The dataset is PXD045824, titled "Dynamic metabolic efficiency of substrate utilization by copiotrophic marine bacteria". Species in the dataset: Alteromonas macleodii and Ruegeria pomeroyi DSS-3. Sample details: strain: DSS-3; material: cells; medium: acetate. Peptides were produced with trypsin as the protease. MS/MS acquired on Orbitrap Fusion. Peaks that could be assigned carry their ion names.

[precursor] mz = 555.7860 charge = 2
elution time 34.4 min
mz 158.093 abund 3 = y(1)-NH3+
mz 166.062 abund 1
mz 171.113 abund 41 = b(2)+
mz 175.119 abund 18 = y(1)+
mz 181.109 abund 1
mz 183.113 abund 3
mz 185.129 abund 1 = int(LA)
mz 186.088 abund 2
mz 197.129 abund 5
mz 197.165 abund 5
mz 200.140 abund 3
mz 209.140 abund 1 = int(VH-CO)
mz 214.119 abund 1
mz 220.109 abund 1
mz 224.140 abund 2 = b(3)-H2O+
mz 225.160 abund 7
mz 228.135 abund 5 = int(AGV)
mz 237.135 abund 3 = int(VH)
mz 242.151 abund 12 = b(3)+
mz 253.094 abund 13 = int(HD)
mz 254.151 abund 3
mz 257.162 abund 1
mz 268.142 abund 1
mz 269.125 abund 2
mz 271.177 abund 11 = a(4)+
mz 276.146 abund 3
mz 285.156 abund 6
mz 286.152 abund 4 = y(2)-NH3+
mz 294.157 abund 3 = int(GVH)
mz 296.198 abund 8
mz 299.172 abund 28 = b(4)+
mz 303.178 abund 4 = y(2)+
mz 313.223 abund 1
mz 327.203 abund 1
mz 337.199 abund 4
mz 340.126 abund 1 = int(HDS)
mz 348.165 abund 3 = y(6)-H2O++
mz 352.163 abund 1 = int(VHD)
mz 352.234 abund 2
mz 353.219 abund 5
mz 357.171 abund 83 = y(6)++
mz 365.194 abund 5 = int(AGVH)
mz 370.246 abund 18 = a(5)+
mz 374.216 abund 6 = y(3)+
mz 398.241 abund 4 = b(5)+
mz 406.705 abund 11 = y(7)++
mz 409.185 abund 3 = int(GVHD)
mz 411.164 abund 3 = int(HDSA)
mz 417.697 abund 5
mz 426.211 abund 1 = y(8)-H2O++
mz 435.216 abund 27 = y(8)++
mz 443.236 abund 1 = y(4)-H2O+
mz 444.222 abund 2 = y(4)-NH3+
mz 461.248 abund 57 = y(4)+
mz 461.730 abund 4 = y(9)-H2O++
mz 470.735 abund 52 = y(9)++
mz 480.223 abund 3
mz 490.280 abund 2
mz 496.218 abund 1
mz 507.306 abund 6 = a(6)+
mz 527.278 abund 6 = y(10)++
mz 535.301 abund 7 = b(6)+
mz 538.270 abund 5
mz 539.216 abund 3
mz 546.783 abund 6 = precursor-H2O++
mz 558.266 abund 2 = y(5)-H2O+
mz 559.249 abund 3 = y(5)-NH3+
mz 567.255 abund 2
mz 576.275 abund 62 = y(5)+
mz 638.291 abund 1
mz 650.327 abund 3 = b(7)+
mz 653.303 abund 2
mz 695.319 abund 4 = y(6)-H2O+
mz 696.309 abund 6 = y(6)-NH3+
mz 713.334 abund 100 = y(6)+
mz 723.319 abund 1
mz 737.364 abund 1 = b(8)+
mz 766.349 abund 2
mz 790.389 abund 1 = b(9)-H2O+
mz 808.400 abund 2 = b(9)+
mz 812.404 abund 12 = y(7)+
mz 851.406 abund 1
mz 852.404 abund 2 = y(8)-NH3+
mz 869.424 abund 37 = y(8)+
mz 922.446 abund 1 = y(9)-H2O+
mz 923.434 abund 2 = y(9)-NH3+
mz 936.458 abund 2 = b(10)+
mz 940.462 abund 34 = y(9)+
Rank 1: GLAGVHDSAQR
Confidence: confident
Modifications: none; Elemental formula: C45H75N17O16; Matched intensity: 89%; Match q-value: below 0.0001; Protein: Bacterial extracellular solute-binding protein, family 7 (SPO2573, Q5LQB9); Neutral mass: 1109.557 Da; Order taken from the database: none